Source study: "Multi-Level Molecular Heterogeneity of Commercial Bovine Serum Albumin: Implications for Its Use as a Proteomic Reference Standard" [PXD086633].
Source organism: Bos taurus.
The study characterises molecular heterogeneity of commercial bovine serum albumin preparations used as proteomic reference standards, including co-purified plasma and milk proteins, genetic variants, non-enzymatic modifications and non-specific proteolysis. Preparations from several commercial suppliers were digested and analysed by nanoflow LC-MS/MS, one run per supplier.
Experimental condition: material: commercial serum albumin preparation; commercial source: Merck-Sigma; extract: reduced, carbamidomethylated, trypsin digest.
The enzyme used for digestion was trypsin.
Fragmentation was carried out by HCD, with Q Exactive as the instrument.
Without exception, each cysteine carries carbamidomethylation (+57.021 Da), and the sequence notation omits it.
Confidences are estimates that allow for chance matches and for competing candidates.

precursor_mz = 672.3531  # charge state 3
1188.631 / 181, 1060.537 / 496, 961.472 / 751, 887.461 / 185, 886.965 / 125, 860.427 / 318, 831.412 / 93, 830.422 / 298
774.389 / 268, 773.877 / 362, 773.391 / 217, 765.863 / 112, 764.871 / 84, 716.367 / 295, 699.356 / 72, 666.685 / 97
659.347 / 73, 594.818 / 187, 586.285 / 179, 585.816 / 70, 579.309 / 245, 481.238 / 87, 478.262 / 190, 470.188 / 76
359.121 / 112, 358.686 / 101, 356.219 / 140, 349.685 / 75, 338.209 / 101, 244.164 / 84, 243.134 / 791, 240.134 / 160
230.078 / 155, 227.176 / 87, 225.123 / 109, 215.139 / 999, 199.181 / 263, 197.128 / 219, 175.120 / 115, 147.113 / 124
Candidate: ELLIDNEKVTSGHTTTTR
Probability correct: 99%
Formula: C84H143N25O32 | Error: +2.2 ppm | Matched intensity: 84% | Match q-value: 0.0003 | From protein: Fibrinogen alpha chain (FGA, P02672) | Residues: 435-452 | Organism: Bos taurus
What each peak is:
175.12 y1
478.26 y4
579.31 y5
716.37 y6
358.69 y6^2
773.39 y7
860.43 y8
961.47 y9
481.24 y9^2
1060.54 y10
1188.63 y11
594.82 y11^2
659.35 y12^2
773.88 y14^2
830.42 y15^2
886.97 y16^2
243.13 b2
356.22 b3
349.69 y6-H2O^2
585.82 y11-H2O^2
764.87 y14-H2O^2
225.12 b2-H2O
338.21 b3-H2O
215.14 a2
666.69 parent-NH3^3
199.18 internal-LL-CO
227.18 internal-LL
230.08 internal-DN
359.12 internal-DNE
887.46 y16^2 iso1